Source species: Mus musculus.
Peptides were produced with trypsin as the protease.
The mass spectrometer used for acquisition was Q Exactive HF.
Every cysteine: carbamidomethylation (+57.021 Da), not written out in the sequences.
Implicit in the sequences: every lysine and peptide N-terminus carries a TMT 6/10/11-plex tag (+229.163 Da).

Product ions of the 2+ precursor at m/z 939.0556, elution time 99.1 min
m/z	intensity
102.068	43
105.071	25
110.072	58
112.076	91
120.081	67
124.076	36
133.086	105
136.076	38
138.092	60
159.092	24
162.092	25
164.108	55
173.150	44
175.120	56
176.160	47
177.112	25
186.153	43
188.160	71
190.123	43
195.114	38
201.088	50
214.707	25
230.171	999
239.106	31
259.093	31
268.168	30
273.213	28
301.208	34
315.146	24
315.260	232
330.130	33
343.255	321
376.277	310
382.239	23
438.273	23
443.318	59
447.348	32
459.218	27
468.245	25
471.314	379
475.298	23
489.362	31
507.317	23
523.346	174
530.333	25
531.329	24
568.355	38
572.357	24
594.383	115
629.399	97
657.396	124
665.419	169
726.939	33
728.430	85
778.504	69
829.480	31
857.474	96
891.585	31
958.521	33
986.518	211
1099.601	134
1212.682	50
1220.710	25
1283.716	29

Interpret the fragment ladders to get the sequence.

At charge 2+, a precursor m/z of 939.0556 gives a neutral mass of 1876.097 Da.

y ladder (C-terminus first), start = water + proton (19.018):
y1 376.277: +357.259 = K(+229.16)
y2 523.346: +147.069 = F
y3 594.383: +71.037 = A
y4 665.419: +71.036 = A
y5 778.504: +113.085 = L/I
y6 891.585: +113.081 = L/I
y ion 1220.710: +329.125 = a gap of unknown composition
Last y ion to whole peptide (MH+): 656.39 = a gap of unknown composition

In the b series, reading runs from the N-terminus and begins at a proton (1.007):
b1 343.255: +342.248 = L/I with the terminal +229.16
b2 471.314: +128.059 = Q
b3 657.396: +186.082 = W
b4 728.430: +71.034 = A
b5 857.474: +129.044 = E
b6 986.518: +129.044 = E
b7 1099.601: +113.083 = L/I
b8 1212.682: +113.081 = L/I
b9 1283.716: +71.034 = A
Gap from the last b ion to MH+ - H2O: 575.38 = a gap of unknown composition

Peptide matched to the spectrum: IQWAEELIAAFK, computed mass 1876.086 Da. Telling L from I takes more than these masses.

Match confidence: 0.99
Fragment annotation:
120.081: imm. F
159.092: imm. W
201.088: int AE
230.171: tag ion
259.093: int EE
315.146: int QW
315.260: a1
330.130: int AEE
343.255: b1
376.277: y1
443.318: a2
471.314: b2
523.346: y2
594.383: y3
629.399: a3
657.396: b3
665.419: y4
728.430: b4
778.504: y5
829.480: a5
857.474: b5
891.585: y6
958.521: a6
986.518: b6
1099.601: b7
1212.682: b8
1220.710: y9
1283.716: b9